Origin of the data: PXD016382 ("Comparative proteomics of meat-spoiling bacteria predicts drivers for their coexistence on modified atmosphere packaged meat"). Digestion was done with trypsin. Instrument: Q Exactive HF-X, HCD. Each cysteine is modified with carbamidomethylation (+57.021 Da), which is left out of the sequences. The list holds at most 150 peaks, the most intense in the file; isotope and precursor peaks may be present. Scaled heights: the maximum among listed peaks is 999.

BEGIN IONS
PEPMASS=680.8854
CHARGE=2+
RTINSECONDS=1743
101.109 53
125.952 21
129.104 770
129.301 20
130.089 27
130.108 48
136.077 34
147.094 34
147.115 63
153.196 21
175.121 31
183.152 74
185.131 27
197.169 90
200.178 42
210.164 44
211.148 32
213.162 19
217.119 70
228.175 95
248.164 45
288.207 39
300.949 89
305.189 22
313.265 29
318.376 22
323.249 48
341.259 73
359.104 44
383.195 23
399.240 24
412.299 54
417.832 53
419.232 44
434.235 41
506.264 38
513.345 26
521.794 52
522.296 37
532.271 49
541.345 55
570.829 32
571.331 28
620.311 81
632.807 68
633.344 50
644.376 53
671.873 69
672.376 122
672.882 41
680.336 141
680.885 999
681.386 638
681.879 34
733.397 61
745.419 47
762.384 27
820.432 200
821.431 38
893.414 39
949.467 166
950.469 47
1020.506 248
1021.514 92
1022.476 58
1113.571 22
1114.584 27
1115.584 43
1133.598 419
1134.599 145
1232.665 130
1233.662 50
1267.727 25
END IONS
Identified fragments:
147.12: y1
248.16: y2
419.23: y4
506.26: y5
620.31: y6
733.40: y7
820.43: y8
949.47: y9
1020.51: y10
1133.60: y11
1232.67: y12
228.18: b2
341.26: b3
412.30: b4
541.35: b5
129.10: y1-H2O
130.09: y1-NH3
1115.58: y11-H2O
210.16: b2-H2O
211.15: b2-NH3
323.25: b3-H2O
101.11: a1
200.18: a2
313.27: a3
513.35: a5
671.87: precursor-H2O^2
672.38: precursor-NH3^2
680.89: precursor^2
185.13: LA internal
213.16: VL internal
130.11: y1-H2O 13C
672.88: precursor-NH3^2 13C
681.39: precursor^2 13C
821.43: y8 13C
950.47: y9 13C
1021.51: y10 13C
1134.60: y11 13C
1233.66: y12 13C
Best hit: KVLAESINSGNTK
ID confidence: almost certain, 99%
Runners-up: none in contention
Modified residues: none
Formula: C57H101N17O21
Precursor error: +15.0 ppm
Intensity explained: 77%
Bond coverage: 11 of 12
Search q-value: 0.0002
Organism: Carnobacterium maltaromaticum
Residues whose order the peaks leave open: G10-N11